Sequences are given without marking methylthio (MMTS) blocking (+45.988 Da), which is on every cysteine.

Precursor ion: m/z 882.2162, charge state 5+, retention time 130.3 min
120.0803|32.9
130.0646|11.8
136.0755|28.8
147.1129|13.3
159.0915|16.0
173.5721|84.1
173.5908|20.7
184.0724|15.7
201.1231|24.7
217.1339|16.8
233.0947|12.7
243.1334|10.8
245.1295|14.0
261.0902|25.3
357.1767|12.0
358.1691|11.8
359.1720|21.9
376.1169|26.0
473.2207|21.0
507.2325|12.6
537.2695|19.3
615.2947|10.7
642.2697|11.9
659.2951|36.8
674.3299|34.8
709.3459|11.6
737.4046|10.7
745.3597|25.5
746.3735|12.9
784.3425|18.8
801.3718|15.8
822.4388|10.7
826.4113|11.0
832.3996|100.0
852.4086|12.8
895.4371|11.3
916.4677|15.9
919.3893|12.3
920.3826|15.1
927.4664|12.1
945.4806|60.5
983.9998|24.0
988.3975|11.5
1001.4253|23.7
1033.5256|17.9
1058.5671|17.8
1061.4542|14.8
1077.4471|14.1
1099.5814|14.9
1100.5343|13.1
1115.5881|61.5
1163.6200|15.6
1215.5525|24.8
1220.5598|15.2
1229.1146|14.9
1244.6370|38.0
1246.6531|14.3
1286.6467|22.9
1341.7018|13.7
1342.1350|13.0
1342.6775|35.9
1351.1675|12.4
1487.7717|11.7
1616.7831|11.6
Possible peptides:
* AAPFNNWMESAMEDLQDMFIVHTIEEIEGLISAHDQFK: probable
Mods: none
Mass error: +2.5 ppm
Matched intensity: 58%
Bonds covered: 16 of 37
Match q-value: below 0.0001
Protein match: Alpha-actinin-4 (Actn4, P57780)
Position in protein: 538-575
Species: Mus musculus
Observed mass: 4406.045 Da
Order not shown by the fragments: A1-N6, M8-E9, S10-Q16, D17-M18, F19-I20, H22-I27, D35-F37
Fragment assignments: imm. F = 120.0803; y(1) = 147.1129; imm. W = 159.0915; IS internal = 201.1231; PF-28 internal = 217.1339; ME-28 internal = 233.0947; IE internal = 243.1334; PF internal = 245.1295; ME internal = 261.0902; DLQ internal = 357.1767; PFN internal = 359.1720; MED internal = 376.1169; DMFI internal = 507.2325; y(4) = 537.2695; b(6) = 615.2947; PFNNW internal = 659.2951; y(5) = 674.3299; y(6) = 745.3597; b(7)-17 = 784.3425; b(7) = 801.3718; y(7) = 832.3996; y(8)-18 = 927.4664; y(8) = 945.4806; y(17)^2 = 983.9998; y(18)^2 = 1033.5256; y(9) = 1058.5671; b(9) = 1061.4542; y(10) = 1115.5881; y(20)^2 = 1163.6200; y(11) = 1244.6370; y(22)^2 = 1286.6467

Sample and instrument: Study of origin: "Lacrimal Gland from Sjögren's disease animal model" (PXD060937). The material is from Mus musculus. The enzyme used for digestion was trypsin. Setup: Orbitrap Fusion ETD, HCD.